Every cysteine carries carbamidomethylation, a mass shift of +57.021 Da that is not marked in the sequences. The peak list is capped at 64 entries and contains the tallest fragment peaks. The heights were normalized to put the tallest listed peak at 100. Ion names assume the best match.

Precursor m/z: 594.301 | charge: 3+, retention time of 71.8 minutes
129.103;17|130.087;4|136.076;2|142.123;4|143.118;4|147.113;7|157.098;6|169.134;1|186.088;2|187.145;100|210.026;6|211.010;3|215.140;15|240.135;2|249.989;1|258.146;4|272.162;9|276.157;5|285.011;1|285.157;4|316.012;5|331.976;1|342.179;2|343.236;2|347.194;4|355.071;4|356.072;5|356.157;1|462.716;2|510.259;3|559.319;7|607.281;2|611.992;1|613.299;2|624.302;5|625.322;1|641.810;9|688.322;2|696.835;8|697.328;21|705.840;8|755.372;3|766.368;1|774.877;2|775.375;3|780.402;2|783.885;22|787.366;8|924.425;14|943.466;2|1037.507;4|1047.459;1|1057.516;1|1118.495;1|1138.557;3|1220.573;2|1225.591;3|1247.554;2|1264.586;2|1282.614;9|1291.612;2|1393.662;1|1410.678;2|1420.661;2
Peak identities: [(147.113, "y1"), (276.157, "y2"), (347.194, "y3"), (510.259, "y4"), (624.302, "y5"), (787.366, "y6"), (924.425, "y7"), (462.716, "y7 2+"), (1037.507, "y8"), (1138.557, "y9"), (1225.591, "y10"), (613.299, "y10 2+"), (1282.614, "y11"), (641.810, "y11 2+"), (1410.678, "y12"), (705.840, "y12 2+"), (755.372, "y13 2+"), (783.885, "y14 2+"), (215.140, "b2"), (272.162, "b3"), (129.103, "y1-H2O"), (130.087, "y1-NH3"), (258.146, "y2-H2O"), (607.281, "y5-NH3"), (696.835, "y12-H2O 2+"), (697.328, "y12-NH3 2+"), (774.877, "y14-H2O 2+"), (775.375, "y14-NH3 2+"), (187.145, "a2"), (157.098, "internal-GV"), (186.088, "internal-QG"), (285.157, "internal-GVQ"), (342.179, "internal-GVQG"), (136.076, "immonium Y")]
Candidate: TIGVQGSTIHYNYAEK
Confidence: 0.99
Calculated monoisotopic mass: 1779.8792 Da | Cleavages seen: 14 of 15 | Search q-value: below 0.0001 | Order not fixed by the main ion series: T1-I2

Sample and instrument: Proteolytic enzyme: trypsin. The instrument in this experiment was Q Exactive.